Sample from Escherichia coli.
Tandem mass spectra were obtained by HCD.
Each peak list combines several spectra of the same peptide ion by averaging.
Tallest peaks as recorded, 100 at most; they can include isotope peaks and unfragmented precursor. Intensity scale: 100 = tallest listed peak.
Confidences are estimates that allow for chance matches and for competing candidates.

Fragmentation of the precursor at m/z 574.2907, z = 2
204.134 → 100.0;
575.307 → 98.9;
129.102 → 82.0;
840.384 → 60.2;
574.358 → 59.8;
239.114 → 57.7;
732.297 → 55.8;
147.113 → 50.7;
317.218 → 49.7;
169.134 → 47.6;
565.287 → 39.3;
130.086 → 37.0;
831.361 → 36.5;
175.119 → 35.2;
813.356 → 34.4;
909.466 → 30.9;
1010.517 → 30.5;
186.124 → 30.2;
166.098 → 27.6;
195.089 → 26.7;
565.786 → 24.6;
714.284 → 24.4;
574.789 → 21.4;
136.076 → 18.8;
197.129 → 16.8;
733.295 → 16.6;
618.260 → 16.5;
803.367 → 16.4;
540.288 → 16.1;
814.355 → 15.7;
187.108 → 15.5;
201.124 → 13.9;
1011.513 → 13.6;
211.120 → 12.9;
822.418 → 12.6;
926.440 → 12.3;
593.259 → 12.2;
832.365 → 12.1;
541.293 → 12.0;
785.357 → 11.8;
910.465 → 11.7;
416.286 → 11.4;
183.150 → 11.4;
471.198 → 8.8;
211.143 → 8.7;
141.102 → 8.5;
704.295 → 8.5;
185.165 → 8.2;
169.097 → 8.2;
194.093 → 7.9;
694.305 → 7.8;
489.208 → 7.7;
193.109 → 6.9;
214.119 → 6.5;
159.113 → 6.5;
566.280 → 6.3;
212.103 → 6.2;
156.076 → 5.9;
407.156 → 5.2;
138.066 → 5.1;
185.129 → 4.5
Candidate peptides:
1) HTSYENVLGK	99%
Chemical formula: C50H78N14O17; Bonds covered: 7 of 9; Organism: Escherichia coli; Stretches of unproven order: S3-Y4, E5-N6
Matched peaks:
| m/z | ion |
|---|---|
| 129.10 | y(1)-H2O |
| 130.09 | y(1)-NH3 |
| 136.08 | Imm-Y |
| 147.11 | y(1) |
| 186.12 | y(2)-H2O |
| 187.11 | y(2)-NH3 |
| 204.13 | y(2) |
| 211.12 | a(2) |
| 214.12 | int(NV) |
| 239.11 | b(2) |
| 317.22 | y(3) |
| 407.16 | int(YEN) |
| 416.29 | y(4) |
| 471.20 | b(4)-H2O |
| 489.21 | b(4) |
| 565.29 | precursor-H2O^2 |
| 565.79 | precursor-H2O^2+i |
| 566.28 | precursor-H2O^2+2i |
| 704.30 | a(6) |
| 714.28 | b(6)-H2O |
| 732.30 | b(6) |
| 733.30 | b(6)+i |
| 803.37 | a(7) |
| 813.36 | b(7)-H2O |
| 814.36 | b(7)-H2O+i |
| 831.36 | b(7) |
| 832.37 | b(7)+i |
| 909.47 | y(8) |
| 910.47 | y(8)+i |
| 926.44 | b(8)-H2O |
| 1010.52 | y(9) |
| 1011.51 | y(9)+i |